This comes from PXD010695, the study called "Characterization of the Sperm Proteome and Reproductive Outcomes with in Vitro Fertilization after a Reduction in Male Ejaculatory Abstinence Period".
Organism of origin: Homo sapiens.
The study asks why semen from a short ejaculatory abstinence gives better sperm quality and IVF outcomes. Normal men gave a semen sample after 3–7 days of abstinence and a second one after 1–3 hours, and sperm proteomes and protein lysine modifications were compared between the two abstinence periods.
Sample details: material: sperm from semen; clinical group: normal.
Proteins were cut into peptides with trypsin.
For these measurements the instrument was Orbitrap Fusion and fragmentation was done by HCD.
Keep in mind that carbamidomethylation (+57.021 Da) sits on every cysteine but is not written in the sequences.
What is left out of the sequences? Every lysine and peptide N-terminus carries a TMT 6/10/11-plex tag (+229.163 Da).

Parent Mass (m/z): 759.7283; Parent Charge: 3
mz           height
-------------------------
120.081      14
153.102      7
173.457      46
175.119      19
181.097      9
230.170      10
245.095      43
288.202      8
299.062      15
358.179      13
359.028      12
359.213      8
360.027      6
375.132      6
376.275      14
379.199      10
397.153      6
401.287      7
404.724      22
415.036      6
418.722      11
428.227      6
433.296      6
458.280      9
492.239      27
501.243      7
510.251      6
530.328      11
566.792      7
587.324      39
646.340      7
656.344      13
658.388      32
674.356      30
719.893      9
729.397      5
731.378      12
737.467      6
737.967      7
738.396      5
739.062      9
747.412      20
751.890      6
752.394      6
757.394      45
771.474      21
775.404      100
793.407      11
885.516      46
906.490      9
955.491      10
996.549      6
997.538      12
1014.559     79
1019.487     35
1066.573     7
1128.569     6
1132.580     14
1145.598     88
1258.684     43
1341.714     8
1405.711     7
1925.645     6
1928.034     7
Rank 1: EVESTPM[Oxidation]IMENIQELIR (99%)
Modifications: oxidation on M7 | Formula: C94[13C]4H166N23[15N]O33S2 | Theoretical neutral mass: 2276.1595 Da | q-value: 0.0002 | Protein match: Acrosin-binding protein (ACRBP, Q8NEB7) | Protein positions: 274-290 | Species: Homo sapiens | Precursor neutral mass: 2276.163 Da | Order not fixed by the main ion series: none
Peak annotations:
175.119  y1
230.170  cleaved tag
245.095  internal PM[Oxidation]
288.202  y2
358.179  internal PM[Oxidation]I
359.213  b1
375.132  internal MEN
401.287  y3
458.280  b2
530.328  y4
587.324  b3
656.344  b4-H2O
658.388  y5
674.356  b4
719.893  y12-CH4SO(2+)
738.396  precursor-CH4SO(3+)
747.412  a5
751.890  y12(2+)
752.394  y12(2+) M+1
757.394  b5-H2O
771.474  y6
775.404  b5
793.407  y13-H2O(2+)
885.516  y7
955.491  b7-CH4SO
996.549  y8-H2O
997.538  y8-NH3
1014.559  y8
1019.487  b7
1128.569  y9-NH3
1132.580  b8
1145.598  y9
1258.684  y10
1341.714  y11-CH4SO
1405.711  y11